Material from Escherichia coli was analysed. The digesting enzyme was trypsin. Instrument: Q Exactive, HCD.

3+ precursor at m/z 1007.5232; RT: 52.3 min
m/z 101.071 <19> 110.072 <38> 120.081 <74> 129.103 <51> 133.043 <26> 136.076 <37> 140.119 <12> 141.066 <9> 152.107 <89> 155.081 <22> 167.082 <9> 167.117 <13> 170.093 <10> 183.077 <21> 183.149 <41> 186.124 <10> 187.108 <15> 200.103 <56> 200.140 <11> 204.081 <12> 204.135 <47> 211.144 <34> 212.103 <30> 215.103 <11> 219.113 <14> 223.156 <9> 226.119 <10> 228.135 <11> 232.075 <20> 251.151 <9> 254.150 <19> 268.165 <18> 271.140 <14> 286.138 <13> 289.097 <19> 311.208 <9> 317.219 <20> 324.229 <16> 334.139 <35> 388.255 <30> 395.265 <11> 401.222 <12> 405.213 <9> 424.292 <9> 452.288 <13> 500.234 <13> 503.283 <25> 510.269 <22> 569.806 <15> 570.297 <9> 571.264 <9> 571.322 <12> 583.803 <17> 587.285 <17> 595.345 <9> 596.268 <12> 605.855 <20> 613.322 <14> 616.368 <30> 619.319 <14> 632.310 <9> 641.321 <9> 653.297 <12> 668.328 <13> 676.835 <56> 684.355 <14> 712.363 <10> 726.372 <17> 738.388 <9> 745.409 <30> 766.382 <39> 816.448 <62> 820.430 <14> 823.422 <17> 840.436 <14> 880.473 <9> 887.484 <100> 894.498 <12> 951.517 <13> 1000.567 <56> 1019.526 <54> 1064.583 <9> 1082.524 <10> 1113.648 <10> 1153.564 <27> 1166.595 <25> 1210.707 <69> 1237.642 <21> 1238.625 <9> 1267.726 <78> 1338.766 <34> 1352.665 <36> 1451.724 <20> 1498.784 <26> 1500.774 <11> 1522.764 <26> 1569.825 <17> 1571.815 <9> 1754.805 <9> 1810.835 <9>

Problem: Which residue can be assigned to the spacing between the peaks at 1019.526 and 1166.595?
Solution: The gap equals 147.069 and corresponds to phenylalanine (F), which has a residue mass of 147.068.

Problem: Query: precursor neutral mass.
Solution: Applying (m/z − 1.00728) × 3 yields 3019.548 Da.

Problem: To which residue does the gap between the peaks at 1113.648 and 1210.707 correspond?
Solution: The match is proline (P): gap 97.059, residue mass 97.053.

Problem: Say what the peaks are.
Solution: 204.135: y2 +GK | 317.219: y3 +L | 388.255: y4 +A | 503.283: y5 +D | 616.368: y6 +L | 745.409: y7 +E | 816.448: y8 +A | 887.484: y9 +A | 1000.567: y10 +L | 1113.648: y11 +L | 1210.707: y12 +P | 605.855: y12 2+ | 1267.726: y13 +G | 1338.766: y14 +A | 1498.784: y15 +C(+57.02) | 1569.825: y16 +A | 200.103: b2 +AQ | 271.140: b3 +A | 653.297: b7 | 766.382: b8 +I | 1019.526: b10 +GK(+68.03) | 510.269: b10 2+ | 1166.595: b11 +F | 583.803: b11 2+ | 1237.642: b12 +A | 619.319: b12 2+ | 1352.665: b13 +D | 676.835: b13 2+ | 1451.724: b14 +V | 726.372: b14 2+ | 1522.764: b15 +A | 1810.835: b18 +C(+57.02)AG | 129.103: y1-H2O | 186.124: y2-H2O | 187.108: y2-NH3 | 183.077: b2-NH3 | 668.328: b13-NH3 2+ | 738.388: a8 | 155.081: GP internal | 183.149: PL-CO internal | 204.081: AC(+57.02)-CO internal | 211.144: PL internal | 215.103: DV internal | 219.113: FA internal | 226.119: AGP internal | 228.135: GIG internal | 232.075: AC(+57.02) internal | 254.150: GK(+68.03) internal | 268.165: GPL internal | 286.138: ADV internal | 289.097: C(+57.02)AG internal | 324.229: PLL internal | 334.139: FAD internal | 395.265: PLLA internal | 595.345: PLLAAE internal | 101.071: imm Q | 110.072: imm H | 120.081: imm F | 133.043: imm C(cam)

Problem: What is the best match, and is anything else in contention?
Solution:
#1 AQASTHGIGK(+68.03)FADVAC(+57.02)AGPLLAAELDALGK, probability 99%